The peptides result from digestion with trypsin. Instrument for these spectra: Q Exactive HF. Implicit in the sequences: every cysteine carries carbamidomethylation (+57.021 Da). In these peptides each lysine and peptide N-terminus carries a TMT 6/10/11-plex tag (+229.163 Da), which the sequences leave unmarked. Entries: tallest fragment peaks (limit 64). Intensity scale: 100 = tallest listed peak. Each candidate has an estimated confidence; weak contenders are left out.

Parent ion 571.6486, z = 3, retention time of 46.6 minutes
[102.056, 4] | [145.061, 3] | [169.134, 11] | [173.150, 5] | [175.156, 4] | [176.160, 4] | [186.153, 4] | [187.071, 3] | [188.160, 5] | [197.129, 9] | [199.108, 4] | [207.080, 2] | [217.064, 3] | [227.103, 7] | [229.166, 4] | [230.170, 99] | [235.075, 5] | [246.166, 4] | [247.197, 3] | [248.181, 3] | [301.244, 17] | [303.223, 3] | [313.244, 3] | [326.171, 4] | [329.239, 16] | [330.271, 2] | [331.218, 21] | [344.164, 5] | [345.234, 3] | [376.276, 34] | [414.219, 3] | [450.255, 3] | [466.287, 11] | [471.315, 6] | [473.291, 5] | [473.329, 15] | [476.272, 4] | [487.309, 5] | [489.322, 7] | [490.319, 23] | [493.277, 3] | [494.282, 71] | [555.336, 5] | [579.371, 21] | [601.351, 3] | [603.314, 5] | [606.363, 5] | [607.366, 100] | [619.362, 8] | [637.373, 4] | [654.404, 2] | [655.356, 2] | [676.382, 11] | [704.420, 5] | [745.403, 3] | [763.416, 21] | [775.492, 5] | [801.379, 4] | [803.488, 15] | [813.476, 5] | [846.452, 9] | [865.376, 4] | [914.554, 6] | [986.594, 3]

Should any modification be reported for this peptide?
Yes: oxidation on M6.

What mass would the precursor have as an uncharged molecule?
Subtract 1.00728 from the m/z and multiply the result by 3: 1711.924 Da.

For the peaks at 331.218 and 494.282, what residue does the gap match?
A gap of 163.064 fits tyrosine (Y), residue mass 163.063.

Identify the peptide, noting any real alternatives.
1. TYIPVM(ox)SGENK 0.99

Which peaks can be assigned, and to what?
imm. E (102.056) | int SG (145.061) | int PV-CO (169.134) | int GE (187.071) | int PV (197.129) | int M(ox)S-CO (207.080) | int M(ox)S-H2O (217.064) | cleaved tag (230.170) | int M(ox)S (235.075) | a1 (303.223) | b1 (331.218) | int PVM(ox) (344.164) | y1 (376.276) | a2 (466.287) | y2-NH3 (473.291) | b2-H2O (476.272) | y2 (490.319) | b2 (494.282) | a3 (579.371) | y3-H2O (601.351) | b3 (607.366) | y3 (619.362) | y4 (676.382) | b4 (704.420) | y5-H2O (745.403) | y5 (763.416) | a5 (775.492) | b5 (803.488) | y6-CH4SO (846.452)

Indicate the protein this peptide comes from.
Titin (Ttn, A2ASS6), residues 16314 to 16324.

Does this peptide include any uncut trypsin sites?
No site was missed.

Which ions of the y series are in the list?
y1, y2, y3, y4 and y5.

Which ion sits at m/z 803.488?
The ion b5 gives the peak at m/z 803.488; it corresponds to the first 5 residues (TYIPV), charge 1+.